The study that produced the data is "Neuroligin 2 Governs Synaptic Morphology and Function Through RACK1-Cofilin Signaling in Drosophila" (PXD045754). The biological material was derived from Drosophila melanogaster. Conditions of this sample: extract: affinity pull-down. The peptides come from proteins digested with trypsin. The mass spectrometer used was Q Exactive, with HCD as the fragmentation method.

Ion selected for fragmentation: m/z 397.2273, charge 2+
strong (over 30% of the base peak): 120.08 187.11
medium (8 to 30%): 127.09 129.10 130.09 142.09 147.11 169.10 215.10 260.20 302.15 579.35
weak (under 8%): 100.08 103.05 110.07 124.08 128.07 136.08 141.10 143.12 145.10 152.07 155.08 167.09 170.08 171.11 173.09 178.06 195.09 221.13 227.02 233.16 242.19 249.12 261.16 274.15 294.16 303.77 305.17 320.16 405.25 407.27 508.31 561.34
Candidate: DVATFLK
P(correct): 98%
Precursor mass error: +2.4 ppm
Explained intensity: 78%
Cleavages seen: 5 of 6
From protein: Cytochrome c1, heme protein, mitochondrial (Cyt-c1, Q9VRL0)
Position in protein: 250-256
Taxon: Drosophila melanogaster
Measured neutral mass: 792.440 Da
Stretches of unproven order: D1-V2
Explained peaks:
* 147.11 = y1
* 260.20 = y2
* 407.27 = y3
* 508.31 = y4
* 579.35 = y5
* 215.10 = b2
* 129.10 = y1-H2O
* 130.09 = y1-NH3
* 242.19 = y2-H2O
* 561.34 = y5-H2O
* 187.11 = a2
* 143.12 = internal VA-CO
* 145.10 = internal AT-CO
* 155.08 = internal AT-H2O
* 171.11 = internal VA
* 173.09 = internal AT
* 221.13 = internal TF-CO
* 233.16 = internal FL-CO
* 249.12 = internal TF
* 261.16 = internal FL
* 302.15 = internal ATF-H2O
* 320.16 = internal ATF
* 120.08 = imm. F